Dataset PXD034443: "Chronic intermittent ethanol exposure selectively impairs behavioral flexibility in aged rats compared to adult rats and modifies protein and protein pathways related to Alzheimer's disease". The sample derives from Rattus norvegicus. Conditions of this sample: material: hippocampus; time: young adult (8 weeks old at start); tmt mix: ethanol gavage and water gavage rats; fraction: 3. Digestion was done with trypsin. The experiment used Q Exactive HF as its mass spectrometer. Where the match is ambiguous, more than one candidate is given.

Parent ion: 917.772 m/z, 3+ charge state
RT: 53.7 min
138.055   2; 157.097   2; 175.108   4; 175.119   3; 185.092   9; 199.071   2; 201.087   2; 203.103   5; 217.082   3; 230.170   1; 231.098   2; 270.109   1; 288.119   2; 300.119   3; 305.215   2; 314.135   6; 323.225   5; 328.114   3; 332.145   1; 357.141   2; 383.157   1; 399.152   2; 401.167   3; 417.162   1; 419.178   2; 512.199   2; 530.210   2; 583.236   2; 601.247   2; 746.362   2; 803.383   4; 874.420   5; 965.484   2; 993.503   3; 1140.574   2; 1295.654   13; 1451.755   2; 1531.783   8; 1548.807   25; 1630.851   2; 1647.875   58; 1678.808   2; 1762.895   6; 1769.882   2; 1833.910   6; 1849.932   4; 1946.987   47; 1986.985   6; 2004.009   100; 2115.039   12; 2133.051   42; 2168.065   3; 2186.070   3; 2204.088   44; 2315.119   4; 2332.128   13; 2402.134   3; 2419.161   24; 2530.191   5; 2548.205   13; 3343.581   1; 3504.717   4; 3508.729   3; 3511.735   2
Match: TTESEAEGPSDVPRPGPAVAGPLNSC(+57.02)R (0.99)
Matched intensity: 82%; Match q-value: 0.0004; From protein: F-box protein 41 (Fbxo41, A0A0G2K9A9); Protein positions: 491-517; Protein's organism: Rattus norvegicus
Ions assigned: 2004.009 is y20, 1647.875 is y16, 1946.987 is y19, 2204.088 is y22, 2133.051 is y21, 1548.807 is y15, 1295.654 is y13, 2115.039 is y21-H2O, 185.092 is b2-H2O, 1531.783 is y15-NH3, 1762.895 is y17, 1986.985 is y20-NH3, 314.135 is b3-H2O, 203.103 is b2, 874.420 is y8, 175.108 is a2, 2315.119 is y23-H2O, 1849.932 is y18, 803.383 is y7, 2402.134 is y24-H2O, 217.082 is internal ES, 175.119 is y1, 2186.070 is y22-H2O, 993.503 is y20-H2O²⁺, 401.167 is b4-H2O, 300.119 is internal PSD, 201.087 is internal EA, 199.071 is internal ES-H2O, 601.247 is b6-H2O, 231.098 is internal TE, 965.484 is y19-NH3²⁺, 530.210 is b5-H2O, 1630.851 is y16-NH3, 288.119 is internal SEA, 419.178 is b4, 746.362 is y6, 357.141 is internal GPSD, 1451.755 is y14, 270.109 is internal SEA-H2O, 332.145 is b3, 417.162 is internal ESEA